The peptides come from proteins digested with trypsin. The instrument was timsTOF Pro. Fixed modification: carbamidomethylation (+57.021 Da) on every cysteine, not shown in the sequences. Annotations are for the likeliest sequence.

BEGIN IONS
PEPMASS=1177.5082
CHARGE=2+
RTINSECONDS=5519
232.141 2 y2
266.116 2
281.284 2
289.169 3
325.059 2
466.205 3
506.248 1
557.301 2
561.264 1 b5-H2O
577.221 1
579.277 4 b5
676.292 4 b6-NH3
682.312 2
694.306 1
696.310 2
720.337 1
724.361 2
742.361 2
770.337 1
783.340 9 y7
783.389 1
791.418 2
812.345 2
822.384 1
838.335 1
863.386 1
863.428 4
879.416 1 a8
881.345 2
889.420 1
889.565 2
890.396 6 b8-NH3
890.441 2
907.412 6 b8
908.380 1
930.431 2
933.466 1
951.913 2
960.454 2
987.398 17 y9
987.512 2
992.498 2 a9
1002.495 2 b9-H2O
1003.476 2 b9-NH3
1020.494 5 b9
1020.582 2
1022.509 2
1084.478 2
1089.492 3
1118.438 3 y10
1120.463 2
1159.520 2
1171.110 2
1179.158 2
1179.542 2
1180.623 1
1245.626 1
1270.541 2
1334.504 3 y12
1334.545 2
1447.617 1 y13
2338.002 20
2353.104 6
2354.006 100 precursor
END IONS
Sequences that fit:
1. TSYNLNDVLSEMGM[Oxidation]TDMFGGR, very likely
PTMs: oxidation on M14 | Chemical formula: C97H152N26O36S3 | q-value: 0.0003 | Source protein: Thyroxine-binding globulin (LOC116057271, A0A8D0AQL3) | Residues: 330-350